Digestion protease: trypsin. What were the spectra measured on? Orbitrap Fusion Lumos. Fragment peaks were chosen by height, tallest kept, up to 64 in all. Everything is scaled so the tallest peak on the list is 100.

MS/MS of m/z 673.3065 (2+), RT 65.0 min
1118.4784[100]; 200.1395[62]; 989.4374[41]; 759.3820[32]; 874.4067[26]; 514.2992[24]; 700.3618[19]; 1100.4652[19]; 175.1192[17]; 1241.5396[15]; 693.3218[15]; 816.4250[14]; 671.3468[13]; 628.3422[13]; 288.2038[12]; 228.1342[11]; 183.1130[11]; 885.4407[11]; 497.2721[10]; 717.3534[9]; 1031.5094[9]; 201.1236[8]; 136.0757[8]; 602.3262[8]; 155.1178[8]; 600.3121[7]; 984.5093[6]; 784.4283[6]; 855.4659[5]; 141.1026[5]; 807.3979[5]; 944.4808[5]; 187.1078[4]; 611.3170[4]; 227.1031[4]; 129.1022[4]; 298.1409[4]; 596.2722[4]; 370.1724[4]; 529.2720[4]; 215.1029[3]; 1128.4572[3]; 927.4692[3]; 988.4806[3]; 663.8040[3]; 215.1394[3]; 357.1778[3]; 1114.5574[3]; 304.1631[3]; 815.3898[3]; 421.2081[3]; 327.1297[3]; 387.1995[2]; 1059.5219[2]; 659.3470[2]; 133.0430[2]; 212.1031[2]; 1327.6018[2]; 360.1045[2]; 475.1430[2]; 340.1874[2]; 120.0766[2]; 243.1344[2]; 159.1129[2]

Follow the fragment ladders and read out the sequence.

In neutral form, the 2+ precursor at m/z 673.3065 has a mass of 1344.598 Da.

With water plus a proton (19.018) as the starting point, the y ladder from the C-terminus reads:
y1 175.1192: +156.1014 = R
y2 288.2038: +113.0846 = L/I
y4 514.2992: +226.0954 = a gap, perhaps E + P
y5 628.3422: +114.0430 = N
y6 759.3820: +131.0398 = M
y7 874.4067: +115.0247 = D
y8 989.4374: +115.0307 = D
y9 1118.4784: +129.0410 = E
Gap from the last y ion to MH+: 227.13 = a gap, perhaps A + R, or L/I + N, or Q + V

b ions, from the N-terminus, starting at a proton (1.007):
b2 228.1342: +227.1269 = a gap, perhaps A + R, or L/I + N, or Q + V
b3 357.1778: +129.0436 = E

Sequence with mass gaps: [227.1269]EDDMN[226.0954]LR. L is written for L/I.

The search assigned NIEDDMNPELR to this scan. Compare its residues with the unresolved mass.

- NI: calculated 227.127, observed 227.1269
- PE: calculated 226.095, observed 226.0954
Whole peptide: calculated 1344.598 Da, measured 1344.598.

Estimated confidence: 99%
Marked peaks:
mz,ion
175.1192,y1
200.1395,a2
212.1031,internal NP
215.1394,internal IE-28
227.1031,internal PE
228.1342,b2
243.1344,internal IE
288.2038,y2
340.1874,internal PEL
357.1778,b3
360.1045,internal EDD
497.2721,y4-17
514.2992,y4
611.3170,y5-17
628.3422,y5
759.3820,y6
874.4067,y7
989.4374,y8
1100.4652,y9-18
1118.4784,y9